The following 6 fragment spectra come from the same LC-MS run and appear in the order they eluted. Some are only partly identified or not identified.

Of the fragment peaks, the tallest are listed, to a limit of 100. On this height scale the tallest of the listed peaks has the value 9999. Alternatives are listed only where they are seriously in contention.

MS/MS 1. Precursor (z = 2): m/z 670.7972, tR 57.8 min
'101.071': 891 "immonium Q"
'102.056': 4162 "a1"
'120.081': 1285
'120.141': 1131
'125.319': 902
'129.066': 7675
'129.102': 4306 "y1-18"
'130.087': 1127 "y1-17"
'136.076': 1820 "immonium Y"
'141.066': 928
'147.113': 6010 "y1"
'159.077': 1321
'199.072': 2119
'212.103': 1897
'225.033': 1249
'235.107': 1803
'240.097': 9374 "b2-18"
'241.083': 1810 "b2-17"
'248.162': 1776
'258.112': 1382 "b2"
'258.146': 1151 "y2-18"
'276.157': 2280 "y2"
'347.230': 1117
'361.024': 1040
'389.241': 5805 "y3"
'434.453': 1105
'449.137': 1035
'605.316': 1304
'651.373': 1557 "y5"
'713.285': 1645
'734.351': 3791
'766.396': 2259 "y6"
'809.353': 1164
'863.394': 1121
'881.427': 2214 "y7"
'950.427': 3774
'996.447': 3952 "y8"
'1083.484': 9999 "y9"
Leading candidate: EQSN(deam)DDYVLEK
Confidence: 99%
Elemental formula: C56H85N13O25 | Theoretical neutral mass: 1339.5780 Da | Precursor mass error: +1.4 ppm | Organism: Homo sapiens

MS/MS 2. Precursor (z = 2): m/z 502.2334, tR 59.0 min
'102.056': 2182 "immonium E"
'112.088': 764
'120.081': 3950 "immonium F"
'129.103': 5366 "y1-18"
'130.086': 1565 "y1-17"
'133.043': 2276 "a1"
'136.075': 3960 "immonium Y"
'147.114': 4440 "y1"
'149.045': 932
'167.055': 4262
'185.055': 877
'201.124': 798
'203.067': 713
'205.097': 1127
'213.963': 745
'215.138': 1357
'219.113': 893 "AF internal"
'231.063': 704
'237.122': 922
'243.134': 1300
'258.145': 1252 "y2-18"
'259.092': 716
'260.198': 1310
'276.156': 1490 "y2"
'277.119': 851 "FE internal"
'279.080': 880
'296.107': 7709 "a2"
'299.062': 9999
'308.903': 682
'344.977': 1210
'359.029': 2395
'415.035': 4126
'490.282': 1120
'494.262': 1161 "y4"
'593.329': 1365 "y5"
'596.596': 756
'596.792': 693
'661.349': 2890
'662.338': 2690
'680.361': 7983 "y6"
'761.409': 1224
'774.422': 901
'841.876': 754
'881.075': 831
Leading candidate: C(cam)YSVAFEK
Confidence: 99%
Elemental formula: C45H66N10O14S | Theoretical neutral mass: 1002.4481 Da | Precursor mass error: +4.2 ppm | Organism: Homo sapiens

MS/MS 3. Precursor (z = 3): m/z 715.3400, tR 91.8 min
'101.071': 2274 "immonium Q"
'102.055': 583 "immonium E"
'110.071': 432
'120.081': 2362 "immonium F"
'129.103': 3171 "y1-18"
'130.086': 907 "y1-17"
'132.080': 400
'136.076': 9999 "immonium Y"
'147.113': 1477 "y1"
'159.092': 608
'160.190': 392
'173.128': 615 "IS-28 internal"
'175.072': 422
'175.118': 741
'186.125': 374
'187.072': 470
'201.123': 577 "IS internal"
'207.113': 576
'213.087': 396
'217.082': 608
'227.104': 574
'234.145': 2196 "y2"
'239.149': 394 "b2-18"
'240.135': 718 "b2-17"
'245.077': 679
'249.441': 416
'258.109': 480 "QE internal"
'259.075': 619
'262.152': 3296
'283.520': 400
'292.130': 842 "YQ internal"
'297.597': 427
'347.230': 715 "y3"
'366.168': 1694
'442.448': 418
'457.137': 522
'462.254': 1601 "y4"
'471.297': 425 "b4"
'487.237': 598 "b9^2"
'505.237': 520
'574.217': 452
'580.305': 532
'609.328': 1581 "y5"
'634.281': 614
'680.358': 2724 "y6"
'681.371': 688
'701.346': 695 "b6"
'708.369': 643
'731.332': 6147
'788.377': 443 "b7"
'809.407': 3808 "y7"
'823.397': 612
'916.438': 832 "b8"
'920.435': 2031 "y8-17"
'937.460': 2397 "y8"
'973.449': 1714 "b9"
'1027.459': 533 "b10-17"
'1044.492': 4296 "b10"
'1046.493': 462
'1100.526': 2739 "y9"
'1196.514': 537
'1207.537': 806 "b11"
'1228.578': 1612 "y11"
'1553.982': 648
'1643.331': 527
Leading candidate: KQTIDN(deam)SQGAYQEAFDISK
Confidence: 90%
Elemental formula: C92H142N24O35 | Theoretical neutral mass: 2143.0069 Da | Precursor mass error: -4.1 ppm | Organism: Homo sapiens

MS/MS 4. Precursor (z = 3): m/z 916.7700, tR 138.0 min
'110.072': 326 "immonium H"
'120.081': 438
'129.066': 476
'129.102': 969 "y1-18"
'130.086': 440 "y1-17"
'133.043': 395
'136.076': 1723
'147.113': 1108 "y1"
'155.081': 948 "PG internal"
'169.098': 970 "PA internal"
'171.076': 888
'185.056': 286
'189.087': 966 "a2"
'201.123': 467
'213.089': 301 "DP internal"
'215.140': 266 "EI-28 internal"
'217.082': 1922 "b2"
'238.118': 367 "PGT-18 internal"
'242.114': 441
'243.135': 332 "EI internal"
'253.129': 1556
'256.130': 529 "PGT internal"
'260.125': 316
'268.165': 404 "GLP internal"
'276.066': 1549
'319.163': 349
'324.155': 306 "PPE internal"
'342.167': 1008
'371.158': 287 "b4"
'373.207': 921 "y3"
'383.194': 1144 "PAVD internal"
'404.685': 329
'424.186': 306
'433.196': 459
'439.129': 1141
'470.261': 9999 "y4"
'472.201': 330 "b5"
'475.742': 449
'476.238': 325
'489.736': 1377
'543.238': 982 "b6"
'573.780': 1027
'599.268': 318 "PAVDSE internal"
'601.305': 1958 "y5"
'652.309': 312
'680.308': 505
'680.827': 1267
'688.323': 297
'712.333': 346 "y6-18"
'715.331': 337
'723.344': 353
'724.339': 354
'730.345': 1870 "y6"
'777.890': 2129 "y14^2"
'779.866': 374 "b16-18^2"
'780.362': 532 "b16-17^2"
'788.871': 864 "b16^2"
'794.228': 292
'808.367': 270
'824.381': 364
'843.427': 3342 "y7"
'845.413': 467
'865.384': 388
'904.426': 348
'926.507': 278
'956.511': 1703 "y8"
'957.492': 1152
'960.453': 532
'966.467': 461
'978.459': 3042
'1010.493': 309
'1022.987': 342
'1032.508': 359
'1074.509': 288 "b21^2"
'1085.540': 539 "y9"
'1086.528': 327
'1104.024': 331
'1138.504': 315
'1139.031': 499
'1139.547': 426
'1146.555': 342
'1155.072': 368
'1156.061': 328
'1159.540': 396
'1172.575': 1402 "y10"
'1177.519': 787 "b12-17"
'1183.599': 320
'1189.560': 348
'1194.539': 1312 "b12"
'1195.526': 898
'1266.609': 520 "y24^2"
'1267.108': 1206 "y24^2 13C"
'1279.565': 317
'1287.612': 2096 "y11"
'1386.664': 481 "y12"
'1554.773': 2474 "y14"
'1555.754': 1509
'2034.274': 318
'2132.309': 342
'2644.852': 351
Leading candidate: TDPGTATN(deam)HQGLPAVDSEILEMPPEK
Confidence: 60%
Other contenders: TDPGTATNHQ(deam)GLPAVDSEILEMPPEK (35%)
Organism: Homo sapiens

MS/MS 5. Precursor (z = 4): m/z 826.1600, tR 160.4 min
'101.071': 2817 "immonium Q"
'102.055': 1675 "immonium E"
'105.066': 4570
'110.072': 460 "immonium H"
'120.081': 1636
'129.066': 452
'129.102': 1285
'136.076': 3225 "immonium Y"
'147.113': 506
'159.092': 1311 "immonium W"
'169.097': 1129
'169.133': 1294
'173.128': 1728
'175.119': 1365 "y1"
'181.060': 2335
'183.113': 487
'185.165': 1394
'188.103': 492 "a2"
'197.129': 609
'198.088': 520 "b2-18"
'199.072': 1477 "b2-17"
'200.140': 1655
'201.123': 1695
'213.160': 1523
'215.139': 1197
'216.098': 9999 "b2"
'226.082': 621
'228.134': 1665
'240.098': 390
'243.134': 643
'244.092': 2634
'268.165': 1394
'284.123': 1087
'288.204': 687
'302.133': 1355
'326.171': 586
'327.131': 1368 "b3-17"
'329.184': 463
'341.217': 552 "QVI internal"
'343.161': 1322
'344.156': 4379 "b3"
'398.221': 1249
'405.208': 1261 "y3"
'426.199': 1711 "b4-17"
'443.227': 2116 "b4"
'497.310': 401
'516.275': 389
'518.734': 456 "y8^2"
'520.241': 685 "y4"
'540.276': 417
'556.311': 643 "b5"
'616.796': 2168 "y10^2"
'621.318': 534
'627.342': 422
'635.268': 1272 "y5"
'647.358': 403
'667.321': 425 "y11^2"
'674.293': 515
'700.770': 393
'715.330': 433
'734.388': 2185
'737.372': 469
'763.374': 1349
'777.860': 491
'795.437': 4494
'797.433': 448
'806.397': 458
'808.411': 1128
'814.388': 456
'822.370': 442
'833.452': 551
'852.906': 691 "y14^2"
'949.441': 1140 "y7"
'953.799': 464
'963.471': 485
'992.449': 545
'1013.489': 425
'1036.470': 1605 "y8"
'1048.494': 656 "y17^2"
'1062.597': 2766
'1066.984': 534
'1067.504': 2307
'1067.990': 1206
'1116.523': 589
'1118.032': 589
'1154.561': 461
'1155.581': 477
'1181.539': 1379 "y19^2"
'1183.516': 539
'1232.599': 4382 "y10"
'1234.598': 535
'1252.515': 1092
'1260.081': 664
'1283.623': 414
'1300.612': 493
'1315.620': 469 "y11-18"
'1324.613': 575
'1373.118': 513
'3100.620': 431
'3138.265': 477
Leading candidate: SQQVIVQGVHELYDLEETPVSWKDDTER at M+1
Confidence: 90%
Elemental formula: C144H222N38O51 | Theoretical neutral mass: 3299.5946 Da

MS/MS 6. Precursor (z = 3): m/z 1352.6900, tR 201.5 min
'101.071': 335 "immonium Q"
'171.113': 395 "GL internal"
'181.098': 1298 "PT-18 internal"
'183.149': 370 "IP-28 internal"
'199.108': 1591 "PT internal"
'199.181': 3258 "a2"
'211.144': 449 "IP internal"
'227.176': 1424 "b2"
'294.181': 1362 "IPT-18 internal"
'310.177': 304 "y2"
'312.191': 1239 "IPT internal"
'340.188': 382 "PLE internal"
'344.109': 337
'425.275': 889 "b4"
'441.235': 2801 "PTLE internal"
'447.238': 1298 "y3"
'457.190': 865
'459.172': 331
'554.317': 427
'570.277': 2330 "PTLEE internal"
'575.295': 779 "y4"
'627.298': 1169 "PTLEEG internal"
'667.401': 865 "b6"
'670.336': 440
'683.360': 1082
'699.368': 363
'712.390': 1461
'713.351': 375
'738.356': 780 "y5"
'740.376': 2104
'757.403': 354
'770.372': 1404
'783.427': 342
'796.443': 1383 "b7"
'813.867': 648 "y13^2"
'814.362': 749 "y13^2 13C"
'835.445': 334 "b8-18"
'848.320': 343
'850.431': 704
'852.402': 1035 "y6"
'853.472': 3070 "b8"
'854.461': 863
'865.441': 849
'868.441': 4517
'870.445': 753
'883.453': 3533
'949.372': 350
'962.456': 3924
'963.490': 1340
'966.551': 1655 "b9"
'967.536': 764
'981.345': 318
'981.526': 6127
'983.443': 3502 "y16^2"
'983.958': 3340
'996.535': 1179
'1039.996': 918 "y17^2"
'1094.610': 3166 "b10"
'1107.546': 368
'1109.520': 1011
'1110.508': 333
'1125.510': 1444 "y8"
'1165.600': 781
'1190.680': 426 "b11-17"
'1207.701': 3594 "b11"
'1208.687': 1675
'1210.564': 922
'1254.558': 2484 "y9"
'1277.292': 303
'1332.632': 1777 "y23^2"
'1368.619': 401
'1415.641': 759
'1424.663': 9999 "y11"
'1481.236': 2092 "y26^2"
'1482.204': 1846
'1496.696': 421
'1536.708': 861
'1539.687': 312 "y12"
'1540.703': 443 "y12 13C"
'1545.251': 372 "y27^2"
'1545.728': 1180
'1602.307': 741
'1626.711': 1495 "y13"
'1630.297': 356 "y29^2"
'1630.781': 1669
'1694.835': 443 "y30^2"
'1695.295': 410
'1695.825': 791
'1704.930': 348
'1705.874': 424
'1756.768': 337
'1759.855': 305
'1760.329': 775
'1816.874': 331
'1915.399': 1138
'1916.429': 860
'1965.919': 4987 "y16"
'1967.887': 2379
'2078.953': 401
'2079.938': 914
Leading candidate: IIPTLEEGLQLPSPTATSQLPLESDAVEC(cam)LNYQHYK at M+1
Confidence: 90%
Elemental formula: C180H284N44O60S | Theoretical neutral mass: 4054.0245 Da | Organism: Homo sapiens

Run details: This one is from Homo sapiens. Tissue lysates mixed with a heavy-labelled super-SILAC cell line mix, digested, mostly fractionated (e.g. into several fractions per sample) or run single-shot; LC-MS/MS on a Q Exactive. Sample details: material: cell line. The protease used was trypsin. For these spectra the fragmentation method was HCD.